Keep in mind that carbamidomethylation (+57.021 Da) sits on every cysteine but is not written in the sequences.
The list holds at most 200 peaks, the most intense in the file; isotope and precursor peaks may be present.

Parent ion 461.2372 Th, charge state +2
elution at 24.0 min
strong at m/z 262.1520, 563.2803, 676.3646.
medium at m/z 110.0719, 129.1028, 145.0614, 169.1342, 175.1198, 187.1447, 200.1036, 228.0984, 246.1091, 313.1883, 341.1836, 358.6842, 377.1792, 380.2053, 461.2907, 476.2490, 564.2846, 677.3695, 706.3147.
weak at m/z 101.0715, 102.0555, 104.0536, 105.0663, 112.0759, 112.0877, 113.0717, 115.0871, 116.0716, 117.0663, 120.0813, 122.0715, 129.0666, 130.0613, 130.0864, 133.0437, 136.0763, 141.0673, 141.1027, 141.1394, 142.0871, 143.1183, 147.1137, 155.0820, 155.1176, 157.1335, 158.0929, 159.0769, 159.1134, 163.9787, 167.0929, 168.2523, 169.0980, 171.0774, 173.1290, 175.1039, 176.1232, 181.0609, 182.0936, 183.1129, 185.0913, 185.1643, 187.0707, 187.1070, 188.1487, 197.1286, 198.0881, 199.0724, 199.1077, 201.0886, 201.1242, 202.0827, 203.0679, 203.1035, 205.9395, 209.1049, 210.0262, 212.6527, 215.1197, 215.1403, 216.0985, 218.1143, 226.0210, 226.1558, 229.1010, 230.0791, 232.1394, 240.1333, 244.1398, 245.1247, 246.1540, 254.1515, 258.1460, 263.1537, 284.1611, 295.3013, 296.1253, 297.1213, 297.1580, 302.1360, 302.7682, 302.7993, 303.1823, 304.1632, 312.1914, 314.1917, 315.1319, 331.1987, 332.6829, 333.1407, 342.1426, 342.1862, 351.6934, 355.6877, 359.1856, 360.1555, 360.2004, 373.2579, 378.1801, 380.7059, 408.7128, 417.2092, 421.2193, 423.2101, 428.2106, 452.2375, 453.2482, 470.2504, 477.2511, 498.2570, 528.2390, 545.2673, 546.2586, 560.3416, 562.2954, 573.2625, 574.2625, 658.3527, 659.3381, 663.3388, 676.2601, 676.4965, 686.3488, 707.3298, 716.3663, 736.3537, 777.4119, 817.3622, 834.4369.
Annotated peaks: 175.1198 = y1, 262.1520 = y2, 377.1792 = y3, 476.2490 = y4, 563.2803 = y5, 676.3646 = y6, 777.4119 = y7, 834.4369 = y8, 145.0614 = b2, 246.1091 = b3, 158.0929 = y1-NH3, 244.1398 = y2-H2O, 245.1247 = y2-NH3, 360.1555 = y3-NH3, 545.2673 = y5-H2O, 546.2586 = y5-NH3, 658.3527 = y6-H2O, 659.3381 = y6-NH3, 380.2053 = y7-H2O++, 408.7128 = y8-H2O++, 228.0984 = b3-H2O, 341.1836 = b4-H2O, 117.0663 = a2, 218.1143 = a3, 141.0673 = internal-GT-H2O, 159.0769 = internal-GT, 159.1134 = internal-SV-CO, 169.0980 = internal-SV-H2O, 173.1290 = internal-IS-CO, 183.1129 = internal-IS-H2O, 187.1070 = internal-SV, 187.1447 = internal-TI-CO, 197.1286 = internal-TI-H2O, 201.1242 = internal-IS, 203.0679 = internal-N(deam)S, 215.1403 = internal-TI, 302.1360 = internal-SVN(deam), 112.0877 = immonium R-NH3, 176.1232 = y1 iso1, 188.1487 = internal-TI-CO iso1, 229.1010 = b3-H2O iso1, 263.1537 = y2 iso1, 342.1862 = b4-H2O iso1, 378.1801 = y3 iso1, 380.7059 = y7-H2O++ iso1, 477.2511 = y4 iso1, 564.2846 = y5 iso1, 677.3695 = y6 iso1
Peptide candidates:
1) SGTISVN(deam)SR, confident
Modified residues: deamidation on N7 | Chemical formula: C36H64N12O16 | Monoisotopic mass: 920.4563 Da | Cleavages seen: 8 of 8 | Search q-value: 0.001 | Precursor neutral mass: 920.460 Da | Order not shown by the fragments: none

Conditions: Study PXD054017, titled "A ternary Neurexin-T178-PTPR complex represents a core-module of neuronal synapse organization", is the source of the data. Organisms in this study: Mus musculus and Rattus norvegicus. The digesting enzyme was trypsin. Ion dissociation was performed by HCD.